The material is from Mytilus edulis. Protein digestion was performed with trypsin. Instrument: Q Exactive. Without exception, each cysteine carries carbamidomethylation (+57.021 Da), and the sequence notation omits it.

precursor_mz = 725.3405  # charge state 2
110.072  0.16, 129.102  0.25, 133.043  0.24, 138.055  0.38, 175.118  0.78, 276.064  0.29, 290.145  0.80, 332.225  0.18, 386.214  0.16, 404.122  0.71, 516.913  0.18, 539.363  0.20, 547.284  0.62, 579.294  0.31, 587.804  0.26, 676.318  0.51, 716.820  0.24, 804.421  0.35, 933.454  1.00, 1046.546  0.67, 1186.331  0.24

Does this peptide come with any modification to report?
No modification to report.

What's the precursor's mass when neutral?
The value is 1448.666 Da, the product of (m/z − 1.00728) and 2.

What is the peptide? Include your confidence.
  CDQLEKEKEDR, probable

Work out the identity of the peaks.
933.454,y7
290.145,y2
175.118,y1
404.122,b3
1046.546,y8
547.284,y4
676.318,y5
804.421,y6
579.294,y9-NH3++
276.064,b2
587.804,y9++
716.820,precursor-NH3++
133.043,a1

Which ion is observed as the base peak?
Peak m/z 933.454 -> y7: the last 7 residues (EKEKEDR), charge 1+.